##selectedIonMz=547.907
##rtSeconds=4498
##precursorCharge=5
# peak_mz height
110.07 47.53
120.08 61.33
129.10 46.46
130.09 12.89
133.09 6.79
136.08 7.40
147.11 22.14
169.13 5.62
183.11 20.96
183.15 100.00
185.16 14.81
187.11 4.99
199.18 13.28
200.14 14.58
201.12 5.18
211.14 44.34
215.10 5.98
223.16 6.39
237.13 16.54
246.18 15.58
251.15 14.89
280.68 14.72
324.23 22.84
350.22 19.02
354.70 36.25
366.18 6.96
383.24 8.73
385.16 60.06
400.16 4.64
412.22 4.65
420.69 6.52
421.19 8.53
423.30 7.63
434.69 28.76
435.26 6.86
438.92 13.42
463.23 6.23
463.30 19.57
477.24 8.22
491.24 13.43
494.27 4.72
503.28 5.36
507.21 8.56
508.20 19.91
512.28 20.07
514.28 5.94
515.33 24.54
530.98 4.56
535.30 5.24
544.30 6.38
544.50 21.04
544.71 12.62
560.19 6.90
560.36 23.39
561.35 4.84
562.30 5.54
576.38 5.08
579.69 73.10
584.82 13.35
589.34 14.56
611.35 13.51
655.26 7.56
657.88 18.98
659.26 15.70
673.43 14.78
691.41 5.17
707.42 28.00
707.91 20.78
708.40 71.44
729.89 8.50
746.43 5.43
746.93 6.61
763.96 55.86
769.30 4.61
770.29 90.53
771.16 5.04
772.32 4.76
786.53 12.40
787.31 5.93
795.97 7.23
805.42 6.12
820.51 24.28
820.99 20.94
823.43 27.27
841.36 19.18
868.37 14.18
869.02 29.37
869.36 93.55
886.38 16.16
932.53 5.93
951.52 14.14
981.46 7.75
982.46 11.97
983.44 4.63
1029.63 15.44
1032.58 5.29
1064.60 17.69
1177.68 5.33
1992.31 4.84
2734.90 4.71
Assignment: QVC(cam)HFDVIPILVHLLKDPVEHVK
Confidence: almost certain
Mods: carbamidomethylation on C3
Annotation: 183.15 -> int. IP-CO; 869.36 -> b7-NH3; 770.29 -> b6-NH3; 579.69 -> y15^3; 708.40 -> y6; 120.08 -> immonium F; 385.16 -> b6-H2O^2; 763.96 -> y13^2; 110.07 -> immonium H; 129.10 -> y1-H2O; 211.14 -> int. IP; 354.70 -> y6^2; 869.02 -> y15^2; 434.69 -> b7-H2O^2; 707.42 -> y12^2; 823.43 -> y7; 820.51 -> y14^2; 560.36 -> int. PILVH; 324.23 -> int. IPI; 147.11 -> y1; 544.50 -> precursor-NH3^5; 512.28 -> y4; 508.20 -> b4-NH3; 463.30 -> int. ILVH; 350.22 -> int. LVH; 657.88 -> y11^2; 1064.60 -> y9; 237.13 -> int. VH; 886.38 -> b7; 246.18 -> y2; 251.15 -> int. HL; 673.43 -> int. PILVHL; 200.14 -> a2; 589.34 -> y10^2; 868.37 -> b7-H2O; 951.52 -> y8; 611.35 -> y5; 491.24 -> b8-H2O^2; 438.92 -> y11^3; 130.09 -> y1-NH3; 544.71 -> precursor-NH3^5 13C; 383.24 -> y3; 507.21 -> b4-H2O; 981.46 -> b8-H2O; 423.30 -> int. VIPI; 655.26 -> b5-NH3; 366.18 -> int. VEH; 560.19 -> int. C(cam)HFD; 223.16 -> int. HL-CO; 544.30 -> precursor-H2O^5; 463.23 -> int. PVEH; 805.42 -> y7-H2O; 215.10 -> int. DV; 787.31 -> b6; 1177.68 -> y10; 187.11 -> int. DV-CO; 494.27 -> y4-H2O; 412.22 -> y7^2; 400.16 -> int. HFD; 769.30 -> b6-H2O

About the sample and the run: Sample species: Homo sapiens. Conditions of this sample: material: ejaculated spermatozoa. The digesting enzyme was trypsin. Fragmentation | HCD.